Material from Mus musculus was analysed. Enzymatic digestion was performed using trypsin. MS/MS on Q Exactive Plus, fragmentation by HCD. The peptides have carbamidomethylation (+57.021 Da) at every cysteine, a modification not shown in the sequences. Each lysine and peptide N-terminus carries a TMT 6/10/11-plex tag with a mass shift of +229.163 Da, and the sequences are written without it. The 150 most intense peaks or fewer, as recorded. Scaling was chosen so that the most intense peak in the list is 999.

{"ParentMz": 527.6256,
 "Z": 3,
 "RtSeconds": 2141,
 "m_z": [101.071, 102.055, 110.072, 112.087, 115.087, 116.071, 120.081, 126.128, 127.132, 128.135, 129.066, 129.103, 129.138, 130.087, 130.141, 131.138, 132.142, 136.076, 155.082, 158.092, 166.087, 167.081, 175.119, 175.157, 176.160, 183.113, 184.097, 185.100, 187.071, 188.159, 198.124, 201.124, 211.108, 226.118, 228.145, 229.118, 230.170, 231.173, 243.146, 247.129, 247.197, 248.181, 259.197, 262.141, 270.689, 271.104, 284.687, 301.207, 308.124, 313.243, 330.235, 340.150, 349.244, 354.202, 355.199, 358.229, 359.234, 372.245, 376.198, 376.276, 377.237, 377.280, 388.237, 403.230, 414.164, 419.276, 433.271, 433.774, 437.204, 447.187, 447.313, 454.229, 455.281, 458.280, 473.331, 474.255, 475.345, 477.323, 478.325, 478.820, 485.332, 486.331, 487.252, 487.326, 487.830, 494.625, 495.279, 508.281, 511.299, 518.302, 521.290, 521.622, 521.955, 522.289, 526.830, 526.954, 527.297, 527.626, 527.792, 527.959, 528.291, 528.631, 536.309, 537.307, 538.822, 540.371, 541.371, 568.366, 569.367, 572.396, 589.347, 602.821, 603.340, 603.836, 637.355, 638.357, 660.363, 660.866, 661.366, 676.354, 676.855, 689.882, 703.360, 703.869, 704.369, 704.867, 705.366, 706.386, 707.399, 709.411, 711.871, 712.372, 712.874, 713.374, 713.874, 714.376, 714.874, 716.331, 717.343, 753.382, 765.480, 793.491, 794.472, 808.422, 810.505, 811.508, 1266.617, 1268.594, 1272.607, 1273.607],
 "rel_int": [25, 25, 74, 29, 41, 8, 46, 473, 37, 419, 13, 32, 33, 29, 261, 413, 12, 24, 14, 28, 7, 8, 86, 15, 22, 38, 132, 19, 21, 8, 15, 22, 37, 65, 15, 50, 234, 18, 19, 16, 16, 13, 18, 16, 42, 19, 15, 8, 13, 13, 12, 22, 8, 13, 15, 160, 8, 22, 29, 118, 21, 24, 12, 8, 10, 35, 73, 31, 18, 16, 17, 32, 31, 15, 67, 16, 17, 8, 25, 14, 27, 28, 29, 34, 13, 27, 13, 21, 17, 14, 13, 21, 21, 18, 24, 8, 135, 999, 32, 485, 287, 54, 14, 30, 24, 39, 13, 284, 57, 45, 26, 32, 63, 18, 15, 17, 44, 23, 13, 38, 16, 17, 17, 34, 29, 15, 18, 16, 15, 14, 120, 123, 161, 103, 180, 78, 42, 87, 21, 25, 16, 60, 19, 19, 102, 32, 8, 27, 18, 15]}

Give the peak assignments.
175.119 y1+ +R | 376.198 y3+ +NS | 716.331 y7+ | 537.307 y8++ +K | 602.821 y9++ +M | 377.237 b1+ +F | 508.281 b2+ +M | 433.271 b3++ +K | 538.822 b6++ +PGG | 603.340 b7++ +E | 660.363 b8++ +N | 703.869 b9++ +S | 158.092 y1-NH3+ | 349.244 a1+ | 521.622 prec-H2O+++ | 527.626 prec+++ | 102.055 imm(E) | 112.087 imm(R-NH3) | 120.081 imm(F) | 230.170 cleaved tag | 126.128 reporter ion | 127.132 reporter ion | 128.135 reporter ion | 129.138 reporter ion | 130.141 reporter ion | 131.138 reporter ion | 132.142 reporter ion iso1 | 231.173 cleaved tag iso1 | 433.774 b3++ iso1 | 521.955 prec-H2O+++ iso1 | 522.289 prec-H2O+++ iso2 | 527.959 prec+++ iso1 | 528.291 prec+++ iso2 | 528.631 prec+++ iso3 | 603.836 b7++ iso1 | 660.866 b8++ iso1 | 661.366 b8++ iso2 | 704.369 b9++ iso1 | 704.867 b9++ iso2 | 705.366 b9++ iso3

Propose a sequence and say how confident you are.
  FMKPGGENSR, secure

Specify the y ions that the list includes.
y1, y3, y7, y8 and y9.

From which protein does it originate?
Sterol carrier protein 2 (Scp2, P32020), residues 24 to 33.